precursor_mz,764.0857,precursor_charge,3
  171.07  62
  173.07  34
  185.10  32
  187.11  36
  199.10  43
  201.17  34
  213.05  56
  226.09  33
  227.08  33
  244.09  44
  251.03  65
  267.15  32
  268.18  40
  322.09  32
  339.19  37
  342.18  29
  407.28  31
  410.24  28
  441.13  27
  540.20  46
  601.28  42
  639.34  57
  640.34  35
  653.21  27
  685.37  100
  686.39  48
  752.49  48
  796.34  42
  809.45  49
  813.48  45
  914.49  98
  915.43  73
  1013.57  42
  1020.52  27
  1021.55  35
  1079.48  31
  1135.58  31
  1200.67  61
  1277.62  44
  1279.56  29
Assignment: VVGFHVLGPNAGEVTQGFAAALK[Label:13C(6)15N(2)] - firm
Theoretical neutral mass: 2289.2361 Da
Mass error: -0.4 ppm
Share of listed intensity explained: 53%
Cleavages seen: 12 of 22
Organism: Homo sapiens
Residues the ladder does not order: G3-H5, V6-L7, P9-N10, A11-E13, G17-A19, L22-K23
Assignments: 685.37 is y7, 914.49 is y9, 915.43 is y9 M+1, 171.07 is a2, 639.34 is b6 or b13^2, 809.45 is b8, 752.49 is b7, 686.39 is y7 M+1, 540.20 is b5, 813.48 is y8, 1277.62 is b13, 199.10 is b2, 1013.57 is y10, 268.18 is y2, 339.19 is y3, 407.28 is y8^2, 410.24 is y4, 1020.52 is b10

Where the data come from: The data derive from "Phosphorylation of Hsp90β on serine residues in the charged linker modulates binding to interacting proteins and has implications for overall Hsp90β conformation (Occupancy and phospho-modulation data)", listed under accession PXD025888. The sample was sourced from Homo sapiens. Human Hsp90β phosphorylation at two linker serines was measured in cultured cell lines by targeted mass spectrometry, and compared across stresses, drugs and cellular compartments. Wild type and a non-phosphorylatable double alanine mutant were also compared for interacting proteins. Mass spectrometer used: Orbitrap Fusion. Expect fragment mass errors of up to 0.5 m/z.